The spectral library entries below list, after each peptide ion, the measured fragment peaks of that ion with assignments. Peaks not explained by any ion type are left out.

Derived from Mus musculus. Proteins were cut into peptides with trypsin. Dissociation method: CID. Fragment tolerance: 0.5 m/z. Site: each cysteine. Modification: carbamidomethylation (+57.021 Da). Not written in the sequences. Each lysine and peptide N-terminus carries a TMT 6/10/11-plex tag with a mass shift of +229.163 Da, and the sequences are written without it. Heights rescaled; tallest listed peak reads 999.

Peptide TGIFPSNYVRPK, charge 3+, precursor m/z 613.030
331.25;63 <b1>
376.30;144 <y1>
388.32;61 <b2>
473.47;545 <y2 or a3>
501.36;195 <b3>
537.94;49 <y7-H2O^2+>
555.45;100 <b8^2+>
595.55;606 <y8^2+>
607.26;999 <parent-H2O^3+>
648.49;228 <b4>
649.48;116 <b4 13C>
668.79;327 <y9^2+>
683.08;401 <b10^2+>
754.17;414 <y11^2+>
832.67;86 <b6>
946.51;106 <b7>
947.39;62 <b7 13C>
1190.73;72 <b9-H2O>
Estimated confidence: confident, 99%

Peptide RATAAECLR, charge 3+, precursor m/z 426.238
175.05;194 <y1>
410.43;265 <y7^2+>
415.17;533 <b6^2+>
420.26;999 <parent-H2O^3+>
448.10;226 <y3>
495.19;617 <b7^2+>
551.65;260 <b8^2+>
577.07;213 <y4>
648.09;227 <y5>
649.24;49 <y5 13C>
Estimated confidence: confident, 99%